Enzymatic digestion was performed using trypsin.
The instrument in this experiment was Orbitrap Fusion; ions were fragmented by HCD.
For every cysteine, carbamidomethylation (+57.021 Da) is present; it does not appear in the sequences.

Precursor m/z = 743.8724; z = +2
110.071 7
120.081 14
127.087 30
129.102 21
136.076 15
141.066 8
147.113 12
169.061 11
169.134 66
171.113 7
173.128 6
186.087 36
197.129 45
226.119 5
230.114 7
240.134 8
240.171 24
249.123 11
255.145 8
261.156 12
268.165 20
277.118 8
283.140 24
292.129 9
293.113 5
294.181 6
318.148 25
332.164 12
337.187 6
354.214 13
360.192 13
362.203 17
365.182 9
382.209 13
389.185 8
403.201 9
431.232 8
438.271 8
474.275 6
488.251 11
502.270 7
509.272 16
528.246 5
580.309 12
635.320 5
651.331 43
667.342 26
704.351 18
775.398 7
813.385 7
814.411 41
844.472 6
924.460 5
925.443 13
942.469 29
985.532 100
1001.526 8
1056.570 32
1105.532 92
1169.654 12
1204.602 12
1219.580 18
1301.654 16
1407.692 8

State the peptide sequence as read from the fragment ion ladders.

The 2+ precursor ion, m/z 743.8724, has neutral mass 1485.730 Da.

Series: y; read from: C-terminus; start: water plus a proton (19.018):
y1 147.113: +128.095 = K
y2 261.156: +114.043 = N
y3 362.203: +101.047 = T
y4 509.272: +147.069 = F
y5 580.309: +71.037 = A
y6 667.342: +87.033 = S
y7 814.411: +147.069 = F
y8 942.469: +128.058 = Q
y9 1105.532: +163.063 = Y
y10 1204.602: +99.070 = V
y11 1301.654: +97.052 = P
Between the last y ion and the whole peptide (MH+): 185.08 = a gap that could be A + N, or G + Q

From the N-terminus, the b series, with one proton (1.007) as its origin:
b2 186.087: +185.080 = a gap that could be A + N, or G + Q
b3 283.140: +97.053 = P
b4 382.209: +99.069 = V

Reading, N- to C-terminus: [185.080]PVYQFSAFTNK (unresolved stretches are given as masses).

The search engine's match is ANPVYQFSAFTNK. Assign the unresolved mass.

The gap of 185.080 is AN, calculated 185.080.
The peptide's calculated mass is 1485.725 Da.

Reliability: confident
Annotated peaks:
1105.532 → y9
169.134 → internal PV-CO
197.129 → internal PV
651.331 → y11^2
814.411 → y7
186.087 → b2
942.469 → y8
667.342 → y6
283.140 → b3
129.102 → y1-H2O
362.203 → y3
1301.654 → y11
509.272 → y4
136.076 → imm Y
120.081 → imm F
925.443 → y8-NH3
354.214 → a4
382.209 → b4
360.192 → internal PVY
147.113 → y1
261.156 → y2
1204.602 → y10
580.309 → y5
488.251 → internal PVYQ
249.123 → internal FT
169.061 → b2-NH3
365.182 → b4-NH3
292.129 → internal YQ
255.145 → a3
635.320 → internal PVYQF
528.246 → b5-NH3
924.460 → y8-H2O